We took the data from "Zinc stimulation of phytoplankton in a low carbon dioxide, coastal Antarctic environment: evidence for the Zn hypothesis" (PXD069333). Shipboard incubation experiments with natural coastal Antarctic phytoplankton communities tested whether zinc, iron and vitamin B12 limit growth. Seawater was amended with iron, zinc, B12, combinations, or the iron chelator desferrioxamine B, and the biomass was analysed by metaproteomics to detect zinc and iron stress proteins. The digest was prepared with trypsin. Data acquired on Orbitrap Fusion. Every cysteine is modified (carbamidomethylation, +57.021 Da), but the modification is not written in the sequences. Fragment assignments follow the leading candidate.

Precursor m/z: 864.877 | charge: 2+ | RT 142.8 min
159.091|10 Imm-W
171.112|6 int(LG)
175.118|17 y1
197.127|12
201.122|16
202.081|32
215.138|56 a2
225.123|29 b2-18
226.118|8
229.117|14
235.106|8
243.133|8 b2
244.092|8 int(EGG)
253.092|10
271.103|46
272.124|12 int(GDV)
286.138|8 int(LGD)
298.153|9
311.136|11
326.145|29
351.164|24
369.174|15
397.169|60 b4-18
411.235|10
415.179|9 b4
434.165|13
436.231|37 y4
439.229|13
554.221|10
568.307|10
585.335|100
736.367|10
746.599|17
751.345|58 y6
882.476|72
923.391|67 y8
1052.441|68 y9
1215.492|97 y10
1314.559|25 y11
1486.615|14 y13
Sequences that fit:
1) ELGDVYEGDWEGGFR (99%)
Modified residues: none
Explained intensity: 55%
Cleavages seen: 8 of 14
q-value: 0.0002
Observed mass: 1727.739 Da
Stretches of unproven order: E1-L2, G3-D4, G8-D9, W10-E11, G12-F14